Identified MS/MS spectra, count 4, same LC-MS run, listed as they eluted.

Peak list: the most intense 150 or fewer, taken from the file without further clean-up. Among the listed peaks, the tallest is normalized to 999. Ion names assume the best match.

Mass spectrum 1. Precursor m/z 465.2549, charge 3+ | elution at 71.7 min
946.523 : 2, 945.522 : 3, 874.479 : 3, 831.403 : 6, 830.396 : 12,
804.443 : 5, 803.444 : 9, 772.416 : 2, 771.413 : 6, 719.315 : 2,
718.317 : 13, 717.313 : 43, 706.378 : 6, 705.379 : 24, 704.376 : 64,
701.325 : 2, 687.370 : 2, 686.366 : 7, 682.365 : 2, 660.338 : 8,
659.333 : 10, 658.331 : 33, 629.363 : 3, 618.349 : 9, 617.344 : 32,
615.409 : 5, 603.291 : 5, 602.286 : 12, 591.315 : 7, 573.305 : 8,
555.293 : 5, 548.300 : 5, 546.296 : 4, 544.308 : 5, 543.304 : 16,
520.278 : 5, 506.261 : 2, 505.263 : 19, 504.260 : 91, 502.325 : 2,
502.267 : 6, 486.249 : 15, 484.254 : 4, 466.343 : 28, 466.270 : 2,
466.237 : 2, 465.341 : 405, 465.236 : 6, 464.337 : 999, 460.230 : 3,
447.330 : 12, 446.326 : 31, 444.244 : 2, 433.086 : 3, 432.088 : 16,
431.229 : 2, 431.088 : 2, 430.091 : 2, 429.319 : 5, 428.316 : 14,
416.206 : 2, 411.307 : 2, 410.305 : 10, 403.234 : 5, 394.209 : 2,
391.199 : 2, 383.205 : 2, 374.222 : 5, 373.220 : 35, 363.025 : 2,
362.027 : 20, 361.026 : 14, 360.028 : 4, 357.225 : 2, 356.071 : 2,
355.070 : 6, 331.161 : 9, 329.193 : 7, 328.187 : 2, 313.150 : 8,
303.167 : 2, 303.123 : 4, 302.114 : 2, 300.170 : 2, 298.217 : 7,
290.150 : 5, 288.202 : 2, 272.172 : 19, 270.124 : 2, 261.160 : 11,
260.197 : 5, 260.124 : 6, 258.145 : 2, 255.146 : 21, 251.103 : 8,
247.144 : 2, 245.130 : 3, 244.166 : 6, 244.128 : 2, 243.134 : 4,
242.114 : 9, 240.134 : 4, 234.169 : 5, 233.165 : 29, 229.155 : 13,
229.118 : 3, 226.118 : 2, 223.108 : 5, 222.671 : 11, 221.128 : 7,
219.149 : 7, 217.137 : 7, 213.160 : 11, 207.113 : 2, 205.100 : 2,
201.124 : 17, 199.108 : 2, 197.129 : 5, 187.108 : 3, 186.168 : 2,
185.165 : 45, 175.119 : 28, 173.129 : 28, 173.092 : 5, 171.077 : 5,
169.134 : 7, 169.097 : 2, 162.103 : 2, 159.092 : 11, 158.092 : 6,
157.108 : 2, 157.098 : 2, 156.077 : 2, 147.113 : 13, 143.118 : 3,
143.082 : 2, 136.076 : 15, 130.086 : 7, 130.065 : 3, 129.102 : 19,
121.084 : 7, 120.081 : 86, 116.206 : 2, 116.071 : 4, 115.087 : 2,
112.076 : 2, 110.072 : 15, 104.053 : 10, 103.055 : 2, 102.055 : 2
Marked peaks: 175.12 -> y1; 272.17 -> y2; 373.22 -> y3; 504.26 -> y4; 617.34 -> y5; 704.38 -> y6; 803.44 -> y7; 874.48 -> y8; 945.52 -> y9; 261.16 -> b2; 520.28 -> b5; 591.32 -> b6; 157.11 -> y1-H2O; 158.09 -> y1-NH3; 255.15 -> y2-NH3; 486.25 -> y4-H2O; 300.17 -> y5-H2O^2; 686.37 -> y6-H2O; 431.23 -> b4-H2O; 502.27 -> b5-H2O; 573.31 -> b6-H2O; 233.17 -> a2; 115.09 -> int AA-CO; 143.08 -> int AA; 169.10 -> int VS-H2O; 173.09 -> int TA; 173.13 -> int LS-CO; 187.11 -> int VS; 199.11 -> int TP; 201.12 -> int LS; 217.14 -> int LM-CO; 226.12 -> int TAA-H2O; 240.13 -> int AVS-H2O; 242.11 -> int STA-H2O; 244.13 -> int TAA; 245.13 -> int LM; 258.15 -> int AVS; 260.12 -> int STA; 331.16 -> int STAA; 104.05 -> imm(M); 120.08 -> imm(F); 121.08 -> imm(F) isotope; 234.17 -> a2 isotope; 374.22 -> y3 isotope; 505.26 -> y4 isotope; 506.26 -> y4 2nd isotope; 618.35 -> y5 isotope; 687.37 -> y6-H2O isotope; 705.38 -> y6 isotope; 706.38 -> y6 2nd isotope; 804.44 -> y7 isotope; 946.52 -> y9 isotope
Interpretation: FLSTAAVSLMTPR
Reliability: near certain, 99%
Monoisotopic mass: 1392.7435 Da
Share of listed intensity explained: 25%
From protein: E3 ubiquitin-protein ligase RNF123 (RNF123, Q5XPI4)
Observed mass: 1392.743 Da
Order not fixed by the main ion series: F1-L2, S3-T4

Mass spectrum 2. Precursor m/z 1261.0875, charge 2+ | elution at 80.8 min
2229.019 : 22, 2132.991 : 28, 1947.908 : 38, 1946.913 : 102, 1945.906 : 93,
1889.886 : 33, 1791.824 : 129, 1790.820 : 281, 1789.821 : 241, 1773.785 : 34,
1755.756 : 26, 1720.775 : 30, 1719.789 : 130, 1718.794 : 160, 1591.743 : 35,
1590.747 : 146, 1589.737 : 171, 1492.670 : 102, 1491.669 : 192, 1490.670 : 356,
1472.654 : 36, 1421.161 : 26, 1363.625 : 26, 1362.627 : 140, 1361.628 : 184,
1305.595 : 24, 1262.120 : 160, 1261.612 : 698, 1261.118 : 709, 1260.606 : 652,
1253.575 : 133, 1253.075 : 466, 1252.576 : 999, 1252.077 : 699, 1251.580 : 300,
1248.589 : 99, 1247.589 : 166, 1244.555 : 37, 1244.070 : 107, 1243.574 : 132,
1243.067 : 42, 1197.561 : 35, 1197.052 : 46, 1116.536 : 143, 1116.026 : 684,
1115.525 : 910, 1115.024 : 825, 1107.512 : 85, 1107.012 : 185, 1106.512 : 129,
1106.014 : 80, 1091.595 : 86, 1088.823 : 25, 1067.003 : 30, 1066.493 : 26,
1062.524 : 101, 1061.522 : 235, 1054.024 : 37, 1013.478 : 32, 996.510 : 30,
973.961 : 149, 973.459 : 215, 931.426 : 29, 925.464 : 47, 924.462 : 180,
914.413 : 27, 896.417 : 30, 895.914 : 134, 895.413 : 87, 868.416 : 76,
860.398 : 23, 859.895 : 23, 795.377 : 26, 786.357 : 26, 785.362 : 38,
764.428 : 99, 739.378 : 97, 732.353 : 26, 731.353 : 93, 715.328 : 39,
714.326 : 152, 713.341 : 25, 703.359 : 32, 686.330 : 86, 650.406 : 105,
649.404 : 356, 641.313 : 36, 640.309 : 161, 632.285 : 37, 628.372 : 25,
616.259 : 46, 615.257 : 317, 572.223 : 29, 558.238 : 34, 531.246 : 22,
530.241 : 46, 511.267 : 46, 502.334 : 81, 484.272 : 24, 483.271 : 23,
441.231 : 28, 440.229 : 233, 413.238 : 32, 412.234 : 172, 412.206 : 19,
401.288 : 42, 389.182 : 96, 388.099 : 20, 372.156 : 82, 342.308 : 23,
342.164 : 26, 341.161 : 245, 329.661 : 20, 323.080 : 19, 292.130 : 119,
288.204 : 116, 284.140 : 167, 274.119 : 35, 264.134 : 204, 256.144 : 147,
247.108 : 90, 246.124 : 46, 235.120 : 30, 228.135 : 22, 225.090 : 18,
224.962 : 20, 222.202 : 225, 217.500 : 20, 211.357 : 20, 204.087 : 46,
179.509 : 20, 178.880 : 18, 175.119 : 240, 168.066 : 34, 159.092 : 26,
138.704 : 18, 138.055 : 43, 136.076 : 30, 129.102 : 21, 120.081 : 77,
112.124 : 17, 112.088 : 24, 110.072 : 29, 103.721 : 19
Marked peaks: 175.12 -> y1; 288.20 -> y2; 401.29 -> y3; 502.33 -> y4; 649.40 -> y5; 764.43 -> y6; 924.46 -> y7; 1061.52 -> y8; 1247.59 -> y10; 1361.63 -> y11; 1490.67 -> y12; 1589.74 -> y13; 795.38 -> y13^2; 1718.79 -> y14; 859.90 -> y14^2; 1789.82 -> y15; 895.41 -> y15^2; 1945.91 -> y17; 973.46 -> y17^2; 1066.49 -> y18^2; 1115.02 -> y19^2; 292.13 -> b2; 389.18 -> b3; 632.29 -> b5; 731.35 -> b6; 931.43 -> b8; 1472.65 -> y12-H2O; 1106.01 -> y19-H2O^2; 1106.51 -> y19-NH3^2; 274.12 -> b2-H2O; 372.16 -> b3-NH3; 558.24 -> b4-NH3; 615.26 -> b5-NH3; 713.34 -> b6-H2O; 714.33 -> b6-NH3; 785.36 -> b7-NH3; 914.41 -> b8-NH3; 1013.48 -> b9-NH3; 264.13 -> a2; 703.36 -> a6; 1251.58 -> prec-H2O^2; 1252.08 -> prec-NH3^2; 228.14 -> int GVA; 256.14 -> int PW-CO; 284.14 -> int PW; 341.16 -> int PWG; 440.23 -> int PWGV; 511.27 -> int PWGVA; 640.31 -> int PWGVAE; 110.07 -> imm(H); 112.09 -> imm(R-NH3); 120.08 -> imm(F); 136.08 -> imm(Y); 159.09 -> imm(W); 342.16 -> int PWG isotope; 441.23 -> int PWGV isotope; 616.26 -> b5-NH3 isotope; 641.31 -> int PWGVAE isotope; 650.41 -> y5 isotope; 715.33 -> b6-NH3 isotope; 732.35 -> b6 isotope; 860.40 -> y14^2 isotope; 895.91 -> y15^2 isotope; 896.42 -> y15^2 2nd isotope; 925.46 -> y7 isotope; 973.96 -> y17^2 isotope; 1062.52 -> y8 isotope; 1067.00 -> y18^2 isotope; 1107.01 -> y19-NH3^2 isotope; 1107.51 -> y19-NH3^2 2nd isotope; 1115.53 -> y19^2 isotope; 1116.03 -> y19^2 2nd isotope; 1116.54 -> y19^2 3rd isotope; 1248.59 -> y10 isotope; 1252.58 -> prec-NH3^2 isotope; 1253.08 -> prec-NH3^2 2nd isotope; 1253.58 -> prec-NH3^2 3rd isotope; 1362.63 -> y11 isotope; 1363.63 -> y11 2nd isotope; 1491.67 -> y12 isotope; 1492.67 -> y12 2nd isotope; 1590.75 -> y13 isotope; 1591.74 -> y13 2nd isotope; 1719.79 -> y14 isotope; 1790.82 -> y15 isotope; 1791.82 -> y15 2nd isotope; 1946.91 -> y17 isotope; 1947.91 -> y17 2nd isotope
Interpretation: QYPWGVAEVENGEHC(+57.02)DFTILR via the M+1 peak
Reliability: very likely, 90%
Monoisotopic mass: 2519.1540 Da
Share of listed intensity explained: 75%
From protein: Septin-7 (SEPTIN7, Q16181)
Observed mass: 2520.160 Da (M+1 peak)
Order not fixed by the main ion series: Q1-Y2, G12-E13

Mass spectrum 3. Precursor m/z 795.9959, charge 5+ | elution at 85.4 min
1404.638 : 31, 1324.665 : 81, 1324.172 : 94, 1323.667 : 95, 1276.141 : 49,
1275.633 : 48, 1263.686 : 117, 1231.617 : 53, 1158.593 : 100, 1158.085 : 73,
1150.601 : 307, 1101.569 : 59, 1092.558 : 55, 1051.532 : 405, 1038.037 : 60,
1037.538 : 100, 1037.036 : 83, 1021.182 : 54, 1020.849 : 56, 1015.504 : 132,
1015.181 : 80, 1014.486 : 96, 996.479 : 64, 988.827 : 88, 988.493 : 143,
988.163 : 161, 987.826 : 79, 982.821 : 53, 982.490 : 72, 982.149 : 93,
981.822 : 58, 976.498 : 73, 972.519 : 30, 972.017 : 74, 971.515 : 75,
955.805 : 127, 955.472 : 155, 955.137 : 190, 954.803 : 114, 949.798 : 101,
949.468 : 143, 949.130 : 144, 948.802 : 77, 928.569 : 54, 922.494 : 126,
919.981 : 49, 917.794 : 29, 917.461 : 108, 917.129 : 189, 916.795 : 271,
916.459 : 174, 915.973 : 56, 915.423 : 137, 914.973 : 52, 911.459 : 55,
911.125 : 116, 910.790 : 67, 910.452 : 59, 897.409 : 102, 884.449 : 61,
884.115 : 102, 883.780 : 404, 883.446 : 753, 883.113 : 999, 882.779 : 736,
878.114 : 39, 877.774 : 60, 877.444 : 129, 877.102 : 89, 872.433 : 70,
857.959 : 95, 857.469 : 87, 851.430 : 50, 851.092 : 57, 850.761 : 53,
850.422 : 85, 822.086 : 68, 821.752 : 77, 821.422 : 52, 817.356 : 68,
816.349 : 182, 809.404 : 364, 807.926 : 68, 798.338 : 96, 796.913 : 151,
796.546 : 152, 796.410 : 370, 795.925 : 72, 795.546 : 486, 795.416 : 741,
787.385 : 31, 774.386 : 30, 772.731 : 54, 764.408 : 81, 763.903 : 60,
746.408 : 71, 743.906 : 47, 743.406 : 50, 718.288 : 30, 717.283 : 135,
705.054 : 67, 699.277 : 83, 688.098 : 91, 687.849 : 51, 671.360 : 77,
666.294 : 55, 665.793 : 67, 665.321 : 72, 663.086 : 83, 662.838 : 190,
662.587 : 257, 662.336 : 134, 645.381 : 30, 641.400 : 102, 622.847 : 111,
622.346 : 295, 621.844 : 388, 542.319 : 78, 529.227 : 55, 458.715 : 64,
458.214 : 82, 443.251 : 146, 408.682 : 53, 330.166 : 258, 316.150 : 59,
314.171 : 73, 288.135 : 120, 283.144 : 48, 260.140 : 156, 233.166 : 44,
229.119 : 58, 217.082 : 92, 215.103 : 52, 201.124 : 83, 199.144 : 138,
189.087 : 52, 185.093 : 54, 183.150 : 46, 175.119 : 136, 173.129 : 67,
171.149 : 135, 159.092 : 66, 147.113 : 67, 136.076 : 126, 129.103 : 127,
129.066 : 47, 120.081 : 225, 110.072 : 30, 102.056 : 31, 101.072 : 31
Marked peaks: 175.12 -> y1; 621.84 -> y10^2; 743.41 -> y12^2; 807.93 -> y13^2; 857.47 -> y14^2; 914.97 -> y15^2; 971.52 -> y16^2; 1037.04 -> y17^2; 1158.09 -> y19^2; 1231.62 -> y20^2; 821.42 -> y20^3; 850.42 -> y21^3; 1323.67 -> y22^2; 882.78 -> y22^3; 916.46 -> y23^3; 954.80 -> y24^3; 987.83 -> y25^3; 1020.85 -> y26^3; 288.14 -> b2; 717.28 -> b6; 816.35 -> b7; 915.42 -> b8; 1014.49 -> b9; 1092.56 -> y18-NH3^2; 699.28 -> b6-H2O; 798.34 -> b7-H2O; 897.41 -> b8-H2O; 996.48 -> b9-H2O; 260.14 -> a2; 314.17 -> int VVD; 316.15 -> int VDT; 101.07 -> imm(Q); 102.06 -> imm(E); 120.08 -> imm(F); 159.09 -> imm(W); 622.35 -> y10^2 isotope; 622.85 -> y10^2 2nd isotope; 718.29 -> b6 isotope; 743.91 -> y12^2 isotope; 817.36 -> b7 isotope; 821.75 -> y20^3 isotope; 822.09 -> y20^3 2nd isotope; 850.76 -> y21^3 isotope; 851.09 -> y21^3 2nd isotope; 851.43 -> y21^3 3rd isotope; 883.11 -> y22^3 isotope; 883.45 -> y22^3 2nd isotope; 883.78 -> y22^3 3rd isotope; 916.80 -> y23^3 isotope; 917.13 -> y23^3 2nd isotope; 917.46 -> y23^3 3rd isotope; 955.14 -> y24^3 isotope; 955.47 -> y24^3 2nd isotope; 955.81 -> y24^3 3rd isotope; 972.02 -> y16^2 isotope; 972.52 -> y16^2 2nd isotope; 988.16 -> y25^3 isotope; 988.49 -> y25^3 2nd isotope; 988.83 -> y25^3 3rd isotope; 1021.18 -> y26^3 isotope; 1037.54 -> y17^2 isotope; 1038.04 -> y17^2 2nd isotope; 1158.59 -> y19^2 isotope; 1324.17 -> y22^2 isotope; 1324.67 -> y22^2 2nd isotope
Interpretation: TWDGQEVVVVDTPSFNQMLDVEKDPSRLEEEVKR via the M+1 peak
Reliability: very likely, 90%
Monoisotopic mass: 3973.9368 Da
Share of listed intensity explained: 50%
From protein: GTPase IMAP family member 8 (GIMAP8, Q8ND71)
Observed mass: 3974.943 Da (M+1 peak)
Order not fixed by the main ion series: T1-W2, D3-E6, N16-Q17, K23-D24, P25-K33

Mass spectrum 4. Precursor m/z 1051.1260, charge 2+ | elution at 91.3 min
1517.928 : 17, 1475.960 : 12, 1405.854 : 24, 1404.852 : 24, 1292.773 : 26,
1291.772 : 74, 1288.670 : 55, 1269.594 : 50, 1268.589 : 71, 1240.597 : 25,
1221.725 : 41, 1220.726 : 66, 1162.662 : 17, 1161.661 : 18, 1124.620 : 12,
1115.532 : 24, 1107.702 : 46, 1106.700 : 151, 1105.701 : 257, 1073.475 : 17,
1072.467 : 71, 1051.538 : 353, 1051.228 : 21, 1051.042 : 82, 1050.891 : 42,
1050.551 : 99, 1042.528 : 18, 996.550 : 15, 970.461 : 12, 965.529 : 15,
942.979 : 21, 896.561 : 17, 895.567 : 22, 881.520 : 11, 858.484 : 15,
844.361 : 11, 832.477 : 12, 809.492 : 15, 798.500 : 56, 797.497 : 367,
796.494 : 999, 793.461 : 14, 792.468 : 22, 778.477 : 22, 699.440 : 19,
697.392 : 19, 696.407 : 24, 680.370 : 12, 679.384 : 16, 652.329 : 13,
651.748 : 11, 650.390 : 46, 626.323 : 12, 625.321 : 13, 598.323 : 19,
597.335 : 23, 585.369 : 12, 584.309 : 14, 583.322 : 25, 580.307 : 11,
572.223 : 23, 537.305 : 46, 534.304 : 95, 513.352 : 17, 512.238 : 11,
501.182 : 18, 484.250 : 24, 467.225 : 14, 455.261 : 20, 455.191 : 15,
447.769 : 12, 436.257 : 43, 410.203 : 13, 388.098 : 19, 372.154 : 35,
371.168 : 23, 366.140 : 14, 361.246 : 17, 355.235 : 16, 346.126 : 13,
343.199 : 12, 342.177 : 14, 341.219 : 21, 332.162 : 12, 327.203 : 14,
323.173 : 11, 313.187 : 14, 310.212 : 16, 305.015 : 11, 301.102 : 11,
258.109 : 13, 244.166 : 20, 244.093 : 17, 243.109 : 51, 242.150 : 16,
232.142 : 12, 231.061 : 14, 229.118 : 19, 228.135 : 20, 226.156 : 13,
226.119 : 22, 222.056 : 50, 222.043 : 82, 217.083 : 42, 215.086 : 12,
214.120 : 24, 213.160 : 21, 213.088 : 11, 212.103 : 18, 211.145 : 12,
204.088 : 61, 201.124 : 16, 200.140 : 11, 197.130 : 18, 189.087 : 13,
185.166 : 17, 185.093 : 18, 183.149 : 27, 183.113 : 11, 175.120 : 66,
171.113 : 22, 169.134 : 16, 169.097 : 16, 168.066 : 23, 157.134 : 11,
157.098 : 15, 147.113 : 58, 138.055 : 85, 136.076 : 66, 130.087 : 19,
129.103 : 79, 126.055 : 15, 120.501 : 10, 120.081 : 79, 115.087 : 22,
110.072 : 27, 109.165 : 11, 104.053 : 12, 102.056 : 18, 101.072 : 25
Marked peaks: 147.11 -> y1; 361.25 -> y3; 699.44 -> y6; 796.49 -> y7; 895.57 -> y8; 1105.70 -> y10; 1220.73 -> y11; 1291.77 -> y12; 1404.85 -> y13; 1517.93 -> y14; 213.16 -> b2; 327.20 -> b3; 455.26 -> b4; 583.32 -> b5; 696.41 -> b6; 809.49 -> b7; 129.10 -> y1-H2O; 130.09 -> y1-NH3; 778.48 -> y7-H2O; 679.38 -> b6-NH3; 792.47 -> b7-NH3; 185.17 -> a2; 169.13 -> int VP-CO; 183.15 -> int PL-CO; 185.09 -> int DP-CO; 197.13 -> int VP; 211.15 -> int PL; 213.09 -> int DP; 214.12 -> int VN; 226.12 -> int PQ; 242.15 -> int QL; 243.11 -> int NQ; 310.21 -> int PLV; 323.17 -> int PPQ; 342.18 -> int VNQ; 343.20 -> int QLT; 355.24 -> int QLL; 371.17 -> int NQQ; 436.26 -> int PPQL; 484.25 -> int NQQL; 537.31 -> int PPQLT; 650.39 -> int PPQLTI; 101.07 -> imm(Q); 797.50 -> y7 isotope; 798.50 -> y7 2nd isotope; 1106.70 -> y10 isotope; 1107.70 -> y10 2nd isotope; 1221.73 -> y11 isotope; 1292.77 -> y12 isotope; 1405.85 -> y13 isotope
Interpretation: LVNQQLLADPLVPPQLTIK via the M+1 peak
Reliability: very likely, 90%
Monoisotopic mass: 2099.2354 Da
Share of listed intensity explained: 54%
From protein: NADH-ubiquinone oxidoreductase 75 kDa subunit, mitochondrial (NDUFS1, P28331)
Observed mass: 2100.237 Da (M+1 peak)
Order not fixed by the main ion series: L1-V2, P10-L11, P14-L16, T17-I18

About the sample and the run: The biological source of the sample is Homo sapiens. The protease used was trypsin. MS/MS fragmentation: HCD.